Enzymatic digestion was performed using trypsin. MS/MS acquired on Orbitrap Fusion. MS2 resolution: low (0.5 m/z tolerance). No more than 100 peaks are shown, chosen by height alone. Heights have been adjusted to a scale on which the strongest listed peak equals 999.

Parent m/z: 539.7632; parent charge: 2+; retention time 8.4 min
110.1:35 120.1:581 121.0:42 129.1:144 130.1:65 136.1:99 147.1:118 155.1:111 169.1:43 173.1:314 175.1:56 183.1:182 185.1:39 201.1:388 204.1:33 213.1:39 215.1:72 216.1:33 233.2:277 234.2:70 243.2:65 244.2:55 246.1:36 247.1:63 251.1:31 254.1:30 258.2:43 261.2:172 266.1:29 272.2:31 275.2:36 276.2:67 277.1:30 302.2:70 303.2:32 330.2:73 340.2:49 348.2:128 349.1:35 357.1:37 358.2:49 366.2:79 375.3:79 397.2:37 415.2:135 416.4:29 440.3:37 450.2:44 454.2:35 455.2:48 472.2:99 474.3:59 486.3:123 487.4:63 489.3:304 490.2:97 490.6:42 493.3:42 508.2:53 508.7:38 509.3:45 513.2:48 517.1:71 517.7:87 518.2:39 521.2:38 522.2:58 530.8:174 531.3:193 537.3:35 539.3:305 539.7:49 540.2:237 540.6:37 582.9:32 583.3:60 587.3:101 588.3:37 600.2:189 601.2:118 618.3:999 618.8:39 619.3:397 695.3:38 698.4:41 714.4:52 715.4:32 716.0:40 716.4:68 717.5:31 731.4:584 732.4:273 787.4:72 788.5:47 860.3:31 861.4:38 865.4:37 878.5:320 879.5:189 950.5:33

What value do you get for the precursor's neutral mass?
The value is 1077.512 Da, the product of (m/z − 1.00728) and 2.

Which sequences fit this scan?
EAFIENNGGK (confident)

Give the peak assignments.
imm F = 120.1; y1-H2O = 129.1; y1 = 147.1; a2 = 173.1; b2-H2O = 183.1; b2 = 201.1; y2 = 204.1; y3-H2O = 243.2; y3 = 261.2; b3-H2O = 330.2; b3 = 348.2; y4-NH3 = 358.2; y4 = 375.3; y5-NH3 = 472.2; y5 = 489.3; y5 13C = 490.2; p-H2O++ = 530.8; y6-H2O = 600.2; y6 = 618.3; y7-NH3 = 714.4; y7-NH3 13C = 715.4; y7 = 731.4; y7 13C = 732.4; y8-NH3 = 861.4; y8 = 878.5; y8 13C = 879.5

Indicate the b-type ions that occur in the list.
b2 and b3.